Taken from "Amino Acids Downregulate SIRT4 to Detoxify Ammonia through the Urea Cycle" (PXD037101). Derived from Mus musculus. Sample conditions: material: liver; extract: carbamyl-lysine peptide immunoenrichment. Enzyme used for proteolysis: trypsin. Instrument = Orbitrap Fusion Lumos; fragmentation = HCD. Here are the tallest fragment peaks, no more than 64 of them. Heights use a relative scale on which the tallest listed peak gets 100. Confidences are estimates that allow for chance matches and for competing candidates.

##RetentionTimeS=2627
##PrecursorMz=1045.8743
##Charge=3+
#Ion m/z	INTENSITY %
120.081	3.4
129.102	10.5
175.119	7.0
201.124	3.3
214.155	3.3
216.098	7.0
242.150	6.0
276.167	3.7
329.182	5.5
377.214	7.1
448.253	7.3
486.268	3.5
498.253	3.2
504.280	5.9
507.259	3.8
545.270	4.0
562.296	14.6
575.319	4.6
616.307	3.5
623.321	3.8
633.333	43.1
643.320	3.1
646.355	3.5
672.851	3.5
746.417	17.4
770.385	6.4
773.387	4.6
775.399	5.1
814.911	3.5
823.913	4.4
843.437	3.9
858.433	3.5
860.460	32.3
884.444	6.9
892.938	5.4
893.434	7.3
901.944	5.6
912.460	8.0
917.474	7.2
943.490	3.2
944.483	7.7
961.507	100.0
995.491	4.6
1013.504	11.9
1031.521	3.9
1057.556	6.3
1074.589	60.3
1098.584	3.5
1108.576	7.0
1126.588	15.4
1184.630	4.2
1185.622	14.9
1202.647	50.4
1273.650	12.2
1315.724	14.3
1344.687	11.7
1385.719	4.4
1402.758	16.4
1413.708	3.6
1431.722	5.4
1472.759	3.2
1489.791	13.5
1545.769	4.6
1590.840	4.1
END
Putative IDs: {"LDKFAAEHTIFASNTSSLQITNIANATTR": "99%"}
Calculated mass: 3134.5996 Da | Precursor mass error: +0.5 ppm | Explained intensity: 92% | Bonds covered: 25 of 28 | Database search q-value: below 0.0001 | Source protein: Hydroxyacyl-coenzyme A dehydrogenase, mitochondrial (Hadh, Q61425) | Taxon: Mus musculus | Stretches of unproven order: L1-F4
Peak identities: y9 961.507 | y10 1074.589 | y11 1202.647 | y6 633.333 | y8 860.460 | y7 746.417 | y13 1402.758 | b10 1126.588 | y11-17 1185.622 | y5 562.296 | y12 1315.724 | y14 1489.791 | b11 1273.650 | b9 1013.504 | b12 1344.687 | b8 912.460 | y9-17 944.483 | y4 448.253 | y3 377.214 | y1 175.119 | b10-18 1108.576 | int. NT 216.098 | y10-17 1057.556 | int. LQ 242.150 | b4 504.280 | b17-18^2 901.944 | int. SLQ 329.182 | b13 1431.722 | b7 775.399 | b14^2 773.387 | b9-18 995.491 | b5 575.319 | b14 1545.769 | b15^2 823.913 | y13-17 1385.719 | y11-18 1184.630 | y15 1590.840 | y5-17 545.270 | y8-17 843.437 | b19^2 1031.521 | b9^2 507.259 | y2 276.167 | b13-18 1413.708 | b6 646.355 | y6-17 616.307 | b4-18 486.268 | b15-18^2 814.911 | b12^2 672.851 | b16-18^2 858.433 | F immonium 120.081 | int. LQ-28 214.155 | a2 201.124 | b9-18^2 498.253 | y14-17 1472.759 | y9-18 943.490